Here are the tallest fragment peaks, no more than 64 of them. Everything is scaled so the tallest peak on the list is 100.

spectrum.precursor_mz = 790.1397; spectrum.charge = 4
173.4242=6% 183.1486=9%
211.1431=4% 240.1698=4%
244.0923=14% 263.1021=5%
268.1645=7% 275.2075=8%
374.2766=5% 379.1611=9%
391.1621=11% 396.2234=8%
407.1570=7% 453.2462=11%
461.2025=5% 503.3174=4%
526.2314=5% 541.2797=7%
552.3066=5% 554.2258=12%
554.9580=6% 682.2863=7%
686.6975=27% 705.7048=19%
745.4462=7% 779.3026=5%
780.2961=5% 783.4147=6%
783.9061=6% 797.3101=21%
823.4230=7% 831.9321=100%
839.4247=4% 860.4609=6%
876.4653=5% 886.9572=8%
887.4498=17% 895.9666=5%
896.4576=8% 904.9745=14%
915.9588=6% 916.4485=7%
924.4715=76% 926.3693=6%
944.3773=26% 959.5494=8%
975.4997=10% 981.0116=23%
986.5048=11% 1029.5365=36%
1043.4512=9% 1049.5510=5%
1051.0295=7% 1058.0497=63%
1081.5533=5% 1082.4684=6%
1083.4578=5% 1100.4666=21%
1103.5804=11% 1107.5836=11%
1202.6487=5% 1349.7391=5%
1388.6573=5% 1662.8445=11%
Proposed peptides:
  AGDYFQDFVGPLGQPSEFVKDDLEEVKK 99%
Modifications: none | Calculated monoisotopic mass: 3156.5292 Da | Error: +0.2 ppm | Intensity explained: 85% | Bonds covered: 22 of 27 | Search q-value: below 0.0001 | From protein: Oxidoreductase NAD-binding domain protein (CLOSTASPAR_01802, C0CXS7) | Species: [Clostridium] asparagiforme | Stretches of unproven order: A1-D3, S16-E17, L23-E24
Peak assignments: int PL-CO = 183.1486, int PL = 211.1431, b3 = 244.0923, int DF = 263.1021, int GPL = 268.1645, y2 = 275.2075, y3 = 374.2766, a4 = 379.1611, int FQD = 391.1621, int PLGQ = 396.2234, b4 = 407.1570, int PSEF = 461.2025, y4 = 503.3174, a5 = 526.2314, y9++ = 552.3066, b5 = 554.2258, y14+++ = 554.9580, b6 = 682.2863, y18+++ = 686.6975, y19+++ = 705.7048, y6 = 745.4462, b7-H2O = 779.3026, y13++ = 783.4147, b7 = 797.3101, y14-NH3++ = 823.4230, y14++ = 831.9321, y7 = 860.4609, y15-H2O++ = 886.9572, y15-NH3++ = 887.4498, y15++ = 895.9666, y16-NH3++ = 915.9588, y16++ = 924.4715, b8-H2O = 926.3693, b8 = 944.3773, y8 = 975.4997, y17++ = 981.0116, y18++ = 1029.5365, b9 = 1043.4512, y19-NH3++ = 1049.5510, y19++ = 1058.0497, b10-H2O = 1082.4684, b10 = 1100.4666, y9 = 1103.5804, y20++ = 1107.5836, y10 = 1202.6487, y11 = 1349.7391, y14 = 1662.8445

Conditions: Sample details: material: cell lysate; treatment: vehicle (DMSO); time: 4 h. The proteins had been digested by trypsin. Spectra were acquired on Orbitrap Fusion.